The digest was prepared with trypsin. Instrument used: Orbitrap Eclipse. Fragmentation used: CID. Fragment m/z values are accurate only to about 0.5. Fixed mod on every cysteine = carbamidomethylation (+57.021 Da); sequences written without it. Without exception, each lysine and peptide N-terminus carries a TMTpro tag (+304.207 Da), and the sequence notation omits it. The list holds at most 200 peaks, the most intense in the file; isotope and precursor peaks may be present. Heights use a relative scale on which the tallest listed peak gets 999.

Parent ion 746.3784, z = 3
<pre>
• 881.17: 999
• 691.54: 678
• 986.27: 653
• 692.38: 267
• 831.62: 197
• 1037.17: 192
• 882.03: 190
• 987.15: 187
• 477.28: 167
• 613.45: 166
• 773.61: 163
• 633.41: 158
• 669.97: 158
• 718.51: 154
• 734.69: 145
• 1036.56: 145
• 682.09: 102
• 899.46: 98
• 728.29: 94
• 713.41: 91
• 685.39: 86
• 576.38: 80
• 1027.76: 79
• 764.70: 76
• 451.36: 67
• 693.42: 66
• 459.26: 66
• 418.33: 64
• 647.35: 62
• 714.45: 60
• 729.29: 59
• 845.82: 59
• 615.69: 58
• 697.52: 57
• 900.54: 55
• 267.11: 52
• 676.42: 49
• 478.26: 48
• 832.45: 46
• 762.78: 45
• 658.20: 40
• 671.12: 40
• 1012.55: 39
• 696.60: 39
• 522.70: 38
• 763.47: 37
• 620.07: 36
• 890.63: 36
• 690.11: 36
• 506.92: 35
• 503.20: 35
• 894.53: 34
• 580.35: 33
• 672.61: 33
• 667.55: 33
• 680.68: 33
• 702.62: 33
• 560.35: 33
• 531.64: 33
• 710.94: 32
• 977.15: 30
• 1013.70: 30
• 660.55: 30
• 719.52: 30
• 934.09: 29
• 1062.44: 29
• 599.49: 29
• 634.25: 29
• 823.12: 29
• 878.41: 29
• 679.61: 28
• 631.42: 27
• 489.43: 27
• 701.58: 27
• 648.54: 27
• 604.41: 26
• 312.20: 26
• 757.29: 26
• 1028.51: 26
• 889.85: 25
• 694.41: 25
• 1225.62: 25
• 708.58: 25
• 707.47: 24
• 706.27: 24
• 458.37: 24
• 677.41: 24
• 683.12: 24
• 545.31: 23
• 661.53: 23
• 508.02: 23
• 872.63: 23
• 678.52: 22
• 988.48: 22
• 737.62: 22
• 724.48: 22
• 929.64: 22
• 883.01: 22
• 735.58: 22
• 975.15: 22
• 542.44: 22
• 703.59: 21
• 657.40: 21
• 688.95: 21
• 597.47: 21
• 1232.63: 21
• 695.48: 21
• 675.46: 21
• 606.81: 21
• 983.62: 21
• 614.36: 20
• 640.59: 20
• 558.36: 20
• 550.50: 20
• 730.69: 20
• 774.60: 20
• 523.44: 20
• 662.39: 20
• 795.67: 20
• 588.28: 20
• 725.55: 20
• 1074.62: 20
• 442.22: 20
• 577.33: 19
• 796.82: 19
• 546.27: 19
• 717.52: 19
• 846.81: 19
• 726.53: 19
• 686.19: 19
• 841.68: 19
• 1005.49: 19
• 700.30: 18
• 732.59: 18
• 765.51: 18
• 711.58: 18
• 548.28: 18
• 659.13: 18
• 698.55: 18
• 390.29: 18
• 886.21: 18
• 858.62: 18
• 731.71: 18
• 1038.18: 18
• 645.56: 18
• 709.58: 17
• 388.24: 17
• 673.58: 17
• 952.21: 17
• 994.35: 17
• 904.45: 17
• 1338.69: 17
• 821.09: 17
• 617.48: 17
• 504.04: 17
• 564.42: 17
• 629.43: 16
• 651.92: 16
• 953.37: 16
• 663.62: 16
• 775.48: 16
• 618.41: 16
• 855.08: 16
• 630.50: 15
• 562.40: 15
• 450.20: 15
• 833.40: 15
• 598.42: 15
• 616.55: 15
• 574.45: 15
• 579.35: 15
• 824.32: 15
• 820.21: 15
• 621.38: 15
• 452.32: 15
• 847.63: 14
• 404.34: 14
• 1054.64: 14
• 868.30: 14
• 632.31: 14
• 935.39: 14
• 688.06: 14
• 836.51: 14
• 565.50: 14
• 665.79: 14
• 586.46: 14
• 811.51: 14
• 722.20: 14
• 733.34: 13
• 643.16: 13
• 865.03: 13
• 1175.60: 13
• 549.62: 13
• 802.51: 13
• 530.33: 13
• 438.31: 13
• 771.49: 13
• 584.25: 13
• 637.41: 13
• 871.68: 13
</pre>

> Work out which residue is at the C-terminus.
Phenylalanine, symbol F.

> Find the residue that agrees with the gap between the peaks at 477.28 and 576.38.
Observed difference: 99.10. Matching residue: valine (V). Residue mass: 99.07.

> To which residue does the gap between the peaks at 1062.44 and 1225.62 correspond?
The distance between the peaks is 163.18, which fits the residue mass of tyrosine (Y), 163.06.

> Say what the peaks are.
[(267.11, "y2 +TF"), (477.28, "y4 +PL"), (576.38, "y5 +V"), (713.41, "y6 +H"), (899.46, "y7 +W"), (1012.55, "y8 +L"), (1232.63, "y10 +GY"), (773.61, "y13^2+ +PDT"), (1062.44, "b9"), (1225.62, "b10 +Y"), (613.45, "b10^2+"), (669.97, "b11^2+ +L"), (831.62, "b13^2+ +WH"), (881.17, "b14^2+ +V"), (986.27, "b16^2+ +PL"), (1036.56, "b17^2+ +T"), (459.26, "y4-18"), (558.36, "y5-18"), (478.26, "y4 M+1"), (577.33, "y5 M+1"), (900.54, "y7 M+1"), (1013.70, "y8 M+1")]

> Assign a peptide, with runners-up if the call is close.
GSDGAPDTGYLWHVPLTF - 0.99

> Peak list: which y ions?
y2, y4, y5, y6, y7, y8, y10 and y13.